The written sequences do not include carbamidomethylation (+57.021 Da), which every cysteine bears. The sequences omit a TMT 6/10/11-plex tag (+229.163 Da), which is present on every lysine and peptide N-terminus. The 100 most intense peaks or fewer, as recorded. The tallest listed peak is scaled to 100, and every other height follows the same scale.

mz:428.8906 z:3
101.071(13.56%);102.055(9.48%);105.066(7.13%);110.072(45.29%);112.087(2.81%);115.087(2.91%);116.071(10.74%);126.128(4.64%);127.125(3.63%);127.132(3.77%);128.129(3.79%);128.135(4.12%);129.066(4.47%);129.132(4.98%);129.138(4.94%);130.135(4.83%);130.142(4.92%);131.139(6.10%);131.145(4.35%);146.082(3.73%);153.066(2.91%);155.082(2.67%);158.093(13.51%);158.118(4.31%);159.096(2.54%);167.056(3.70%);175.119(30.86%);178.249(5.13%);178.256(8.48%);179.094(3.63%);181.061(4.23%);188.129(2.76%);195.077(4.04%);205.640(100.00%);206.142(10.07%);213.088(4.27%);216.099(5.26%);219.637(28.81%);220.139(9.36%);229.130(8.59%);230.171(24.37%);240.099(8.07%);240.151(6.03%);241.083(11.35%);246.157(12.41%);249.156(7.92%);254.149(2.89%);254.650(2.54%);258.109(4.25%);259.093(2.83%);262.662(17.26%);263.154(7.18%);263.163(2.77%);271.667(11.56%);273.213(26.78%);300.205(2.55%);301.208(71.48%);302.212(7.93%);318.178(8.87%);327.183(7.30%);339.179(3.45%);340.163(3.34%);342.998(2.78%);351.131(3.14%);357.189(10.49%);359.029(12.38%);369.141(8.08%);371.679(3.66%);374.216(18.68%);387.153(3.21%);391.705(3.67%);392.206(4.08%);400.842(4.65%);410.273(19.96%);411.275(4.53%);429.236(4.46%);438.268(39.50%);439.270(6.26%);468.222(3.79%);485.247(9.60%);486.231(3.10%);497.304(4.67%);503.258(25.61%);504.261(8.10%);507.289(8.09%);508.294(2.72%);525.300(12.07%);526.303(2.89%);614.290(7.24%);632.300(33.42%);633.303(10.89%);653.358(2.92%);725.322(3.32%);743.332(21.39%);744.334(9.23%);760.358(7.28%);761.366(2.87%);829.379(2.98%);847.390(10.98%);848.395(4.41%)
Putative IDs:
* AHSQEEQAR: secure, 99%
Bond coverage: 8 of 8
From protein: GTP diphosphokinase (Dhaf_3609, B8FQT9)
Species: Desulfitobacterium hafniense
Observed mass: 1283.650 Da
Order taken from the database: none
Peaks accounted for:
immonium Q 101.071
immonium E 102.055
immonium H 110.072
immonium R-NH3 112.087
tag reporter 126.128
tag reporter 127.125
tag reporter 127.132
tag reporter 128.129
tag reporter 128.135
tag reporter 129.132
tag reporter 129.138
tag reporter 130.135
tag reporter 130.142
tag reporter 131.139
tag reporter 131.145
y1-NH3 158.093
y1-NH3 isotope 159.096
y1 175.119
internal-SQ 216.099
b2++ 219.637
b2++ isotope 220.139
y2-NH3 229.130
tag ion 230.171
internal-QE-H2O 240.099
internal-EE-H2O 241.083
y2 246.157
b3-H2O++ 254.149
internal-QE 258.109
internal-EE 259.093
b3++ 263.154
a1 273.213
b1 301.208
b1 isotope 302.212
b4-H2O++ 318.178
b4++ 327.183
y3-NH3 357.189
internal-QEE-H2O 369.141
y6-H2O++ 371.679
y3 374.216
internal-QEE 387.153
b5++ 391.705
a2 410.273
a2 isotope 411.275
b2 438.268
b2 isotope 439.270
y4-H2O 485.247
y4-NH3 486.231
a3 497.304
y4 503.258
y4 isotope 504.261
b3-H2O 507.289
b3-H2O isotope 508.294
b3 525.300
b3 isotope 526.303
y5-H2O 614.290
y5 632.300
y5 isotope 633.303
b4 653.358
y6-NH3 743.332
y6-NH3 isotope 744.334
y6 760.358
y6 isotope 761.366
y7-H2O 829.379
y7 847.390
y7 isotope 848.395

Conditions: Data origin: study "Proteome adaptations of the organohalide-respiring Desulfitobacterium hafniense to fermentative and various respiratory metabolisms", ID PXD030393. In terms of species, the sample is from Desulfitobacterium hafniense DCB-2. The sample: strain: DCB-2; material: cells; extract: OFF-Gel peptide fraction; fraction: 05. Proteins were proteolysed with trypsin. Fragmentation: HCD; instrument: Orbitrap Fusion Lumos.